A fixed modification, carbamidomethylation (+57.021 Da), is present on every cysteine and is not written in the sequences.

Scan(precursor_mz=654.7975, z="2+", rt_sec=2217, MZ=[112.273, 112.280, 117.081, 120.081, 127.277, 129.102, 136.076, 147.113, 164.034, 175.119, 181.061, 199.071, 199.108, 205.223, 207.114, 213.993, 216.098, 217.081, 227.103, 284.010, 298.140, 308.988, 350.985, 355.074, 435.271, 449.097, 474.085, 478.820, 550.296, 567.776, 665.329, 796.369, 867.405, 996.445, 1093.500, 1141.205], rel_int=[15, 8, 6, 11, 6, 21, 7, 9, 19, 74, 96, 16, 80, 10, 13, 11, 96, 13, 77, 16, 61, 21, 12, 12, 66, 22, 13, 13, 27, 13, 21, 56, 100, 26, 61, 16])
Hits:
* SQPEAMDDFIR 99%
Mods: none
Bond coverage: 8 of 10
Neutral mass: 1307.580 Da
Order not shown by the fragments: S1-Q2, F9-I10
Peak labels: 867.41 y7 | 216.10 b2 | 199.11 internal-PE-CO | 227.10 internal-PE | 175.12 y1 | 435.27 y3 | 298.14 internal-PEA | 1093.50 y9 | 796.37 y6 | 550.30 y4 | 996.45 y8 | 665.33 y5 | 199.07 b2-NH3 | 120.08 F immonium

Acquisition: Species sampled: Homo sapiens. Fragmentation: HCD.